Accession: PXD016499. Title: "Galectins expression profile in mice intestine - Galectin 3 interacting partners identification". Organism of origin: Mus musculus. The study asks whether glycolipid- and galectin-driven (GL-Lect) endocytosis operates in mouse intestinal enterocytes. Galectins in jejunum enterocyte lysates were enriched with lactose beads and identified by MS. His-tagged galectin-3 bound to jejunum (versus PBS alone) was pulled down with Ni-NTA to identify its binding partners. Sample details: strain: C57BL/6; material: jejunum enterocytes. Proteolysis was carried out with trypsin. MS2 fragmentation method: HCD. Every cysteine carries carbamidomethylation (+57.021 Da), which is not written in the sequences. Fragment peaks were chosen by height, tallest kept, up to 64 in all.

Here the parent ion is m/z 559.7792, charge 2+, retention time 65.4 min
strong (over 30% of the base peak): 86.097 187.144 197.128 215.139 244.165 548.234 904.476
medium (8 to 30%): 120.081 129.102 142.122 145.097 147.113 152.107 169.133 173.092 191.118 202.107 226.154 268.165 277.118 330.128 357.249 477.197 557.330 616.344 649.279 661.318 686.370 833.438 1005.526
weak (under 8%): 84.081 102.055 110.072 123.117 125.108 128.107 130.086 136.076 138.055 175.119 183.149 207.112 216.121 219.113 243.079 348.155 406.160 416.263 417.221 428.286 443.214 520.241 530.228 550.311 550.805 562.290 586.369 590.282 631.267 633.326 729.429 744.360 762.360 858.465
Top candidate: [+42.0106]-AM[+15.9949]EIAEALGR - toss-up
Precursor neutral mass: 1117.544 Da
Annotation:
86.097 → imm L/I
616.344 → y6
416.263 → y4
175.119 → y1
858.465 → y8
729.429 → y7
243.079 → b2-18
102.055 → imm E